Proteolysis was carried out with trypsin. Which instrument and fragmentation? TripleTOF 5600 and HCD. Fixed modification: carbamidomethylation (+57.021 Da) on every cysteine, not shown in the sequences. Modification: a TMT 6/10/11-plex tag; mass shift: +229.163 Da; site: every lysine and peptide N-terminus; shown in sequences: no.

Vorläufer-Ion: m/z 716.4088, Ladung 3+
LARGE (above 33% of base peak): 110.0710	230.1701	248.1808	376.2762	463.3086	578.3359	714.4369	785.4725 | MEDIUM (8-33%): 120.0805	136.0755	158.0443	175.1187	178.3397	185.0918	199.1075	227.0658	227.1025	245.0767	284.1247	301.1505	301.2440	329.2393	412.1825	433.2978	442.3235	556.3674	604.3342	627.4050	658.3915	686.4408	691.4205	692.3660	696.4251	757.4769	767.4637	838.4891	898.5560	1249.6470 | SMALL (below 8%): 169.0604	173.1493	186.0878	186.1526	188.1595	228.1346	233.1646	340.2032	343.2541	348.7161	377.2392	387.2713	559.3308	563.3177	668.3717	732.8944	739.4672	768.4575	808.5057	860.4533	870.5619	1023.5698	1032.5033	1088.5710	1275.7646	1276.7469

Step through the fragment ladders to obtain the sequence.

The precursor appears at m/z 716.4088 with charge 3+; its neutral mass is 2146.205 Da.

Take water plus a proton (19.018) as the start and read the y series from the C-terminus:
y1 376.2762: +357.2584 = K(+229.16)
y2 463.3086: +87.0324 = S
y3 578.3359: +115.0273 = D
y4 691.4205: +113.0846 = L/I
y5 838.4891: +147.0686 = F
y7 1023.5698: +185.0807 = a gap that fits A + N, or G + Q (order open)
MH+ - last y ion: 1123.64 = a gap, left open

Starting from a proton (1.007), the b series reads from the N-terminus:
b1 329.2393: +328.2320 = V with the terminal +229.16
b2 442.3235: +113.0842 = L/I
b3 556.3674: +114.0439 = N
b4 627.4050: +71.0376 = A
b5 714.4369: +87.0319 = S
b6 785.4725: +71.0356 = A
b7 898.5560: +113.0835 = L/I

From b 898.5560, y 1023.5698 and the neutral mass: 226.09 = a gap that fits E + P (order open)

Together the steps give VLNASAL<gap 226.09><gap 185.0807>FLDSK, with each open stretch written as its mass. L stands for leucine or isoleucine, which have the same mass.

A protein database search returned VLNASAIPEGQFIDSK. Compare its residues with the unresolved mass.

Gap 226.09 -> PE (226.095)
Gap 185.0807 -> GQ (185.080)
Calculated mass 2146.204 Da; observed 2146.205 Da.

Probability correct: 99%
Explained peaks:
tag ion: 230.1701
b6+: 785.4725
b5+: 714.4369
y2+: 463.3086
y3+: 578.3359
y1+: 376.2762
b1+: 329.2393
b3+: 556.3674
internal-PE: 227.1025
y4+: 691.4205
b4+: 627.4050
b7+: 898.5560
b5-H2O+: 696.4251
b2+: 442.3235
internal-PE-CO: 199.1075
a6+: 757.4769
F immonium: 120.0805
internal-PEGQ: 412.1825
y5+: 838.4891
b6-H2O+: 767.4637
internal-PEG: 284.1247
a1+: 301.2440
a5+: 686.4408
a7+: 870.5619
internal-NA: 186.0878
internal-LN: 228.1346
y7+: 1023.5698